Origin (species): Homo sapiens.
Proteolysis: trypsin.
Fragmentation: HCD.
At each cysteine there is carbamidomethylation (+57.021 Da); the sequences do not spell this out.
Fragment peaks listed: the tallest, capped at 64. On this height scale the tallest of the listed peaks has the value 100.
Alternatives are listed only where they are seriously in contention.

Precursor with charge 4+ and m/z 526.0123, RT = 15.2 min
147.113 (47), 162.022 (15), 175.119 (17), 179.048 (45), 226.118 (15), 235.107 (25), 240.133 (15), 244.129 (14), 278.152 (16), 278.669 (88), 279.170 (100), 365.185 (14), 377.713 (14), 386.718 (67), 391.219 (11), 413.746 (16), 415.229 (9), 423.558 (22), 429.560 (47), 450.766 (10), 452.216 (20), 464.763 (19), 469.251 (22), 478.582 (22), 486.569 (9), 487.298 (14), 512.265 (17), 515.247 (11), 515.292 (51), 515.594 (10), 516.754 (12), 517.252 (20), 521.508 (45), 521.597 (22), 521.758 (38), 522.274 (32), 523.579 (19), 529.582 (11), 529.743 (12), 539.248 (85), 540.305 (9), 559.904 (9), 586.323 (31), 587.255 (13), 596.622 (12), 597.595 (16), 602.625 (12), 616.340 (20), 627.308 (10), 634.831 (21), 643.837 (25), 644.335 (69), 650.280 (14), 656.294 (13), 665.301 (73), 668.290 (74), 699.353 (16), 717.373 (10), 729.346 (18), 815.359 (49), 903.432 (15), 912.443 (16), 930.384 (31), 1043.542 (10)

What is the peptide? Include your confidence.
  RKTEEKGVDKDFESSSMK: 99%

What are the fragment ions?
147.113 y1, 278.152 y2, 365.185 y3, 452.216 y4, 539.248 y5, 668.290 y6, 815.359 y7, 930.384 y8, 529.743 y9^2+, 587.255 y10^2+, 665.301 y12^2+, 729.346 y13^2+, 486.569 y13^3+, 529.582 y14^3+, 515.292 b4, 644.335 b5, 386.718 b6^2+, 415.229 b7^2+, 464.763 b8^2+, 1043.542 b9, 522.274 b9^2+, 586.323 b10^2+, 391.219 b10^3+, 643.837 b11^2+, 429.560 b11^3+, 717.373 b12^2+, 478.582 b12^3+, 521.597 b13^3+, 912.443 b16^2+, 650.280 y6-H2O, 656.294 y12-H2O^2+, 627.308 b5-NH3, 377.713 b6-H2O^2+, 634.831 b11-H2O^2+, 903.432 b16-H2O^2+, 487.298 a4, 616.340 a5, 521.508 parent-H2O^4+, 521.758 parent-NH3^4+, 244.129 int DK

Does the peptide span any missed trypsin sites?
4 missed, following R1, K2, K6 and K10.

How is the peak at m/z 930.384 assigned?
mz=930.384; ion=y8; description=the last 8 residues (DFESSSMK), charge 1+